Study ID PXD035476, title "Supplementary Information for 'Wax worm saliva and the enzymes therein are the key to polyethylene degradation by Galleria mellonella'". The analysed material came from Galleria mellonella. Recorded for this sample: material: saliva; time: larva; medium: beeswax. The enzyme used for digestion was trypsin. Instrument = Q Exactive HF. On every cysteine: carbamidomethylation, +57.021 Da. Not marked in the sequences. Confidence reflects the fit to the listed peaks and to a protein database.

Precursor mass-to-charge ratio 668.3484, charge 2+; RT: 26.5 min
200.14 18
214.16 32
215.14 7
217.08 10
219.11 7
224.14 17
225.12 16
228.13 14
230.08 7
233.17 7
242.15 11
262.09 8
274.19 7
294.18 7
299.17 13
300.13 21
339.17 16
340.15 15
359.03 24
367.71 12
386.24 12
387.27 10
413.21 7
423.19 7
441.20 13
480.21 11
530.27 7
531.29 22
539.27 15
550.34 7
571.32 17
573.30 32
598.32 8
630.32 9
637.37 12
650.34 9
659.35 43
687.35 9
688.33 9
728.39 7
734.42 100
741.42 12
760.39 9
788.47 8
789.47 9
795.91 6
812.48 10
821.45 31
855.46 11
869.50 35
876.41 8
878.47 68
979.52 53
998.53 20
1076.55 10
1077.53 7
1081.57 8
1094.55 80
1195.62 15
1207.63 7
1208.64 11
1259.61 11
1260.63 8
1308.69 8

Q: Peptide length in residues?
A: 12 residues.

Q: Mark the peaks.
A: y2+ at 274.19, y3+ at 387.27, y4+ at 550.34, y5+ at 637.37, y6+ at 734.42, y6++ at 367.71, y7+ at 821.45, y8+ at 878.47, y9+ at 979.52, y10+ at 1094.55, y11+ at 1207.63, b2+ at 242.15, y10-NH3+ at 1077.53, b2-H2O+ at 224.14, b2-NH3+ at 225.12, b3-H2O+ at 339.17, b3-NH3+ at 340.15, b4-NH3+ at 441.20, a2+ at 214.16, precursor-H2O++ at 659.35, int DT at 217.08

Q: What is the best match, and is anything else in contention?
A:
* QLDTGSPSYIVR (prob. 0.99)

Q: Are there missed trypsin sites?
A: No, none.

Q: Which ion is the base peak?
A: The ion y6+ gives the peak at m/z 734.42; it corresponds to the last 6 residues (PSYIVR), charge 1+.

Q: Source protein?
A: Arylphorin-like (LOC113516215, A0ABM3N0F0), residues 490 to 501.